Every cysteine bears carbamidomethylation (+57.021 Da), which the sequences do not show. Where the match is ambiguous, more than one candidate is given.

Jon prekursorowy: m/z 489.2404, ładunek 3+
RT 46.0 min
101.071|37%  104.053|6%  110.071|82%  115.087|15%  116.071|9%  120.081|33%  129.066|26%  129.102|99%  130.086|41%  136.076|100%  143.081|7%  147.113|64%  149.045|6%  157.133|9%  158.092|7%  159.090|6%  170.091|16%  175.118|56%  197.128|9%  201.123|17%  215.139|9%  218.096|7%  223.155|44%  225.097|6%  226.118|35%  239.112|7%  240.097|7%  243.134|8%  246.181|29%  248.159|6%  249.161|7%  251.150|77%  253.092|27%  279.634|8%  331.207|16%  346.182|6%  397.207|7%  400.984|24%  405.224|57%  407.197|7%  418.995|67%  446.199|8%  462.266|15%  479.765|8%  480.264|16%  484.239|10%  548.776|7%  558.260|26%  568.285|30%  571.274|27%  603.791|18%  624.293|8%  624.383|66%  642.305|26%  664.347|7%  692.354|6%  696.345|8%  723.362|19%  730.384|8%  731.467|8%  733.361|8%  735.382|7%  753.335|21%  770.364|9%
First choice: HIPGYQQASSSYK (confidence 0.99)
Mods: none
Elemental formula: C65H96N18O21
Precursor mass error: -0.3 ppm
Share of listed intensity explained: 51%
Protein: Cilia- and flagella-associated protein 69 (CFAP69, A5D8W1)
Protein's organism: Homo sapiens
Order taken from the database: H1-I2, P3-G4, S11-Y12
Annotated peaks: {"y(1)": 147.11, "y(3)": 397.21, "y(4)": 484.24, "y(5)": 571.27, "y(6)": 642.31, "y(7)": 770.36, "b(2)": 251.15, "b(4)": 405.22, "b(5)": 568.29, "b(6)": 696.35, "y(1)-H2O": 129.10, "y(1)-NH3": 130.09, "y(6)-H2O": 624.29, "y(7)-NH3": 753.34, "a(2)": 223.16, "int PGYQ": 446.20, "Q immonium": 101.07, "H immonium": 110.07, "Y immonium": 136.08}

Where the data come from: The sample was obtained from Homo sapiens. Experimental condition: material: ejaculated spermatozoa. Enzyme used for proteolysis: trypsin. Fragmentation: HCD.